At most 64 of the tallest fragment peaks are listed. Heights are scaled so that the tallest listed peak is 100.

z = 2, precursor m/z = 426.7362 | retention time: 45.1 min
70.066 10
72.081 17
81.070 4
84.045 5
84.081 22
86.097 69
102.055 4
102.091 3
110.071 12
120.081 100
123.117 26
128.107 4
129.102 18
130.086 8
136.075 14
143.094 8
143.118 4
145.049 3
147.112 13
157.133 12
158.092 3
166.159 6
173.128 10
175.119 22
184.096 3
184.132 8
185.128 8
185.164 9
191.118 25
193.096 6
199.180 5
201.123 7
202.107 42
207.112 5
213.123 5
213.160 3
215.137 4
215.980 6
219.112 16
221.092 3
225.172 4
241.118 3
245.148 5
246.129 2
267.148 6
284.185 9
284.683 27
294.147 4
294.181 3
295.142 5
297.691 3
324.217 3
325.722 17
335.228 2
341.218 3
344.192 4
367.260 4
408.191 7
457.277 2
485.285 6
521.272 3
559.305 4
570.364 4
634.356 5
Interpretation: FALINM(ox)K
Confidence in the match: high, 99%
Molecular formula: C39H65N9O10S
Intensity explained: 44%
Protein: Cytochrome P450 3A13 (Cyp3a13, Q64464)
Location: 447-453
Species: Mus musculus
Measured neutral mass: 851.458 Da
Peak identities: {"84.081": "imm. K-NH3", "86.097": "imm. L/I", "120.081": "imm. F", "129.102": "y1-H2O", "130.086": "y1-NH3", "147.112": "y1", "191.118": "a2", "219.112": "b2", "294.147": "y2", "341.218": "int. LIN", "344.192": "y3-CH4SO", "408.191": "y3", "457.277": "y4-CH4SO", "521.272": "y4", "570.364": "y5-CH4SO", "634.356": "y5"}

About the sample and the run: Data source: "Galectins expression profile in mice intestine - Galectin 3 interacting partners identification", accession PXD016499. The material is from Mus musculus. Sample conditions: strain: C57BL/6; material: jejunum enterocytes. Digestion of the proteins employed trypsin. The fragments were produced by HCD.